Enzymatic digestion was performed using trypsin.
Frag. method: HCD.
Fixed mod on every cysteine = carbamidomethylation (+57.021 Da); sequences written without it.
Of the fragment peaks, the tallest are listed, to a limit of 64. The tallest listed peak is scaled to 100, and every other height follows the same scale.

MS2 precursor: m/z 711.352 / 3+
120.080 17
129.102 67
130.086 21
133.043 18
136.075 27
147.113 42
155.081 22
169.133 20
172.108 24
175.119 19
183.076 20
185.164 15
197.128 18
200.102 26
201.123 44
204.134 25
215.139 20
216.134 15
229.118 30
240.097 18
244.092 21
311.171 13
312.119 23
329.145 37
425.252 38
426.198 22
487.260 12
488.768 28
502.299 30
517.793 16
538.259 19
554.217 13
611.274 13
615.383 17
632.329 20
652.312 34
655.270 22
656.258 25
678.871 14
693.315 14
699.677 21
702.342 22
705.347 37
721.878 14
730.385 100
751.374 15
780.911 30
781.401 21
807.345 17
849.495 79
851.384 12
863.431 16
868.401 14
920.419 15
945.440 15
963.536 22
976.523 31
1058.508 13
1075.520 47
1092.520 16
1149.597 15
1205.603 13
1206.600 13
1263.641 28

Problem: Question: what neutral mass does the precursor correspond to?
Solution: 2131.034 Da [(m/z − 1.00728) × 3].

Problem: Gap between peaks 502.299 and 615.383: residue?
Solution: A residue mass of 113.084, that of leucine or isoleucine (L/I), matches the observed gap of 113.084.

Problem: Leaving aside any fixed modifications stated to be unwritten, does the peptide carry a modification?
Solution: The answer is no.

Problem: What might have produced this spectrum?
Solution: QAEQDTPVNDANPHIANIGK, 99%

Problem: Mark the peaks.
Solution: 129.102 [y1-H2O], 130.086 [y1-NH3], 147.113 [y1], 169.133 [int(PV-CO)], 172.108 [a2], 183.076 [b2-NH3], 197.128 [int(PV)], 200.102 [b2], 204.134 [y2], 216.134 [y4^2+], 244.092 [int(QD)], 311.171 [int(PVN)], 312.119 [b3-NH3], 329.145 [b3], 425.252 [y8^2+], 426.198 [int(PVND)], 502.299 [y5], 517.793 [y10^2+], 554.217 [b5-H2O], 611.274 [int(PVNDAN)], 615.383 [y6], 632.329 [y12^2+], 655.270 [b6-H2O], 656.258 [b6-NH3], 705.347 [p-H2O^3+], 721.878 [y14-NH3^2+], 730.385 [y14^2+], 780.911 [y15^2+], 849.495 [y8], 851.384 [b16^2+], 963.536 [y9], 1149.597 [y11], 1263.641 [y12]

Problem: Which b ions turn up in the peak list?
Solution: b2, b3 and b16.

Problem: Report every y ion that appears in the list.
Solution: y1, y2, y4, y5, y6, y8, y9, y10, y11, y12, y14 and y15.